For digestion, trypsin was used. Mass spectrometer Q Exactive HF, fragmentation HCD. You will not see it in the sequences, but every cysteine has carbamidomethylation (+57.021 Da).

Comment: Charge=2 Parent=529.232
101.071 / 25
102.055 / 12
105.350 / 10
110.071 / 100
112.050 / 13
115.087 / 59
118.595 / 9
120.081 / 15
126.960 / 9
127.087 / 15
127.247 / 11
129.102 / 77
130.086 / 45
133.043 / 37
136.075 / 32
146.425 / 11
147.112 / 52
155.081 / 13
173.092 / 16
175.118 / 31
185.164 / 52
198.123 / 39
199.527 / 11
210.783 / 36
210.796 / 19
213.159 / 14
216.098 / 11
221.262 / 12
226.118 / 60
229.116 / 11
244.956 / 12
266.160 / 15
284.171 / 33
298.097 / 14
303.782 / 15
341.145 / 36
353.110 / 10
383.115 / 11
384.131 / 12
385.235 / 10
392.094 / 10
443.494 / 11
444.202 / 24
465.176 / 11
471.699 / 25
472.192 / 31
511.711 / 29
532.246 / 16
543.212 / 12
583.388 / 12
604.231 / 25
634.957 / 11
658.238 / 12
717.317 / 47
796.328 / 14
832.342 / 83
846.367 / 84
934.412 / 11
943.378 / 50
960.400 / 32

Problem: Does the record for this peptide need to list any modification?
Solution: No reportable modification.

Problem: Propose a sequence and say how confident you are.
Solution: PQDLCCHK (near certain)

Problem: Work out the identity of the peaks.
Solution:
y1: 147.112
y2: 284.171
y3: 444.202
y4: 604.231
y5: 717.317
y6: 832.342
y7: 960.400
b2: 226.118
b3: 341.145
y1-H2O: 129.102
y1-NH3: 130.086
y2-H2O: 266.160
y7-NH3: 943.378
y7-H2O 2+: 471.699
y7-NH3 2+: 472.192
a2: 198.123
internal DL: 229.116
internal CH: 298.097
immonium Q: 101.071
immonium H: 110.071
immonium C(cam): 133.043

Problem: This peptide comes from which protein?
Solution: Uncharacterized protein LOC116293623 (LOC116293623, A0A6P8HWA9, Actinia tenebrosa), residues 142 to 149.